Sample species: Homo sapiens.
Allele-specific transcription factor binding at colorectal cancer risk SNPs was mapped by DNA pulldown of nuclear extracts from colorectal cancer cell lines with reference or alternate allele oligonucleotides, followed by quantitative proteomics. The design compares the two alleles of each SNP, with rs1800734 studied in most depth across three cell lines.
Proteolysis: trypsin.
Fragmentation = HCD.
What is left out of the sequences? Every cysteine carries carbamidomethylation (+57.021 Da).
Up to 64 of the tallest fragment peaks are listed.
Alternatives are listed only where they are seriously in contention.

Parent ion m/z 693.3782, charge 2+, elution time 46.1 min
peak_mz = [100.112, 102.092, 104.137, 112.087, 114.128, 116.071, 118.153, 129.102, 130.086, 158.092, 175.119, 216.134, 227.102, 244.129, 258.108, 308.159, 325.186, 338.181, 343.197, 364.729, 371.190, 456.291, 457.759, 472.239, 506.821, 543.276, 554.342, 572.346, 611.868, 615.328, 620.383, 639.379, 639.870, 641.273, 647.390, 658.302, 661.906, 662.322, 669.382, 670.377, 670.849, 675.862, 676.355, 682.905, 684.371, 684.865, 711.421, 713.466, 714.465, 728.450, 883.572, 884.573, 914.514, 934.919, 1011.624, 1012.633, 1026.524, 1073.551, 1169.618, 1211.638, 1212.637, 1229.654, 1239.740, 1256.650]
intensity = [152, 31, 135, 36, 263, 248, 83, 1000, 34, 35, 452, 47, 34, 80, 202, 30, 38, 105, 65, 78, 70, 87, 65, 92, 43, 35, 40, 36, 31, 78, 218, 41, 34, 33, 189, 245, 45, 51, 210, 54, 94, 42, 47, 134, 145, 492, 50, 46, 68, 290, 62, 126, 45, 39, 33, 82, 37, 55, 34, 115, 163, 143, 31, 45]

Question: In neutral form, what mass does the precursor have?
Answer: 1384.742 Da [(m/z − 1.00728) × 2].

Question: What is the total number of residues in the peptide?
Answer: A total of 12 residues.

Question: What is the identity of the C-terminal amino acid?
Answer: Arginine (R)

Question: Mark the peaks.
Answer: y1 +R = 175.119, y6 = 728.450, y6^2 = 364.729, y8 +AD = 914.514, y8^2 = 457.759, y11 +SVE = 1229.654, y11^2 = 615.328, b2 +[+43.0058]-LS = 244.129, b3 +V = 343.197, b4 +E = 472.239, b5 +A = 543.276, b6 +D = 658.302, b11 = 1211.638, y1-NH3 = 158.092, y6-NH3 = 711.421, y9-NH3 = 1026.524, y11-NH3 = 1212.637, b3-H2O = 325.186, a1 = 129.102, a2 = 216.134, parent-H2O^2 = 684.371, parent-NH3^2 = 684.865, imm. R-NH3 = 112.087

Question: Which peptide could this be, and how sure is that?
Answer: [+43.0058]-LSVEADINGLRR (very strong)

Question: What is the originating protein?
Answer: Keratin, type I cytoskeletal 17 (KRT17, Q04695), residues 181 to 192.

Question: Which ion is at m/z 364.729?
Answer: The ion observed at m/z 364.729 is y6^2. It represents the last 6 residues (INGLRR), charge 2+.

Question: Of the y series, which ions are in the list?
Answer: y1, y6, y8 and y11.